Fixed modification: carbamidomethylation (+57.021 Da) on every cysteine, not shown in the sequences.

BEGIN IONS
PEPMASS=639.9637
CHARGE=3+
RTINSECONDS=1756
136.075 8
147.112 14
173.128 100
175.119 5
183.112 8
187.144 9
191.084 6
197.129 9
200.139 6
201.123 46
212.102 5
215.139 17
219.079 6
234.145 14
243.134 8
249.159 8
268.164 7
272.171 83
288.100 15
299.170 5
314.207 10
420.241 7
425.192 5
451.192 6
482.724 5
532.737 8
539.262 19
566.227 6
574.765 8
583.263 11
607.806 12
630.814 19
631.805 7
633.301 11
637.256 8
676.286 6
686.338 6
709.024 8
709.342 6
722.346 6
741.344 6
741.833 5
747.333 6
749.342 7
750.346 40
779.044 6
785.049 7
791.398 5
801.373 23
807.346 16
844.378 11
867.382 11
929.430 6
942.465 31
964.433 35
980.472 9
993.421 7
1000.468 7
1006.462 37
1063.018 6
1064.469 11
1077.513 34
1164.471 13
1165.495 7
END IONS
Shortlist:
- MSSLPNSADSHHSSVFSK | 90%
PTMs: none
Elemental formula: C80H124N24O29S
Mass error: +0.3 ppm
Share of listed intensity explained: 13%
Bonds covered: 6 of 17
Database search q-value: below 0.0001
Measured neutral mass: 1916.869 Da
Peaks accounted for: {"147.112": "y1+", "234.145": "y2+", "791.398": "y7+", "750.346": "y14++", "219.079": "b2+", "676.286": "b13++", "741.344": "y14-H2O++", "741.833": "y14-NH3++", "288.100": "b3-H2O+", "191.084": "a2+"}

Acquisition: Origin (species): Nasonia vitripennis. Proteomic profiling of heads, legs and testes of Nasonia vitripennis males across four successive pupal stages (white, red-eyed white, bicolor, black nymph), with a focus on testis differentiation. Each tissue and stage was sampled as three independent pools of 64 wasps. Proteins were cut into peptides with trypsin. MS/MS acquired on Q Exactive HF.